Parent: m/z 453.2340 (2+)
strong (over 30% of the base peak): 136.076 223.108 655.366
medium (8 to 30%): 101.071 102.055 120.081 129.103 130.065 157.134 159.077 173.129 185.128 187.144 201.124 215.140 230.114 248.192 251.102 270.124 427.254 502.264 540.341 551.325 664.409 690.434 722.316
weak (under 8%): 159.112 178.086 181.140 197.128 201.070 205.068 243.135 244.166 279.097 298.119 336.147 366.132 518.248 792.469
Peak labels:
imm E 102.055
imm Y 136.076
y1 185.128
internal LE-CO 215.140
a2 223.108
internal LE 243.135
b2 251.102
internal YD 279.097
b3 366.132
y3 427.254
y4 540.341
y5 655.366
Putative peptide: SYDILER(+10)
Match probability: 0.95
Modifications: a heavy SILAC label on R7
Explained intensity: 54%
Protein match: Reticulon-3 (RTN3, O95197)
Position in protein: 789-795
Order not fixed by the main ion series: S1-Y2, L5-E6

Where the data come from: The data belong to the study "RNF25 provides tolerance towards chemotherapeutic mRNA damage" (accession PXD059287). Sampled organism(s): Homo sapiens. Peptides were produced with trypsin as the protease. Spectra were acquired by HCD fragmentation; the instrument was Q Exactive Plus.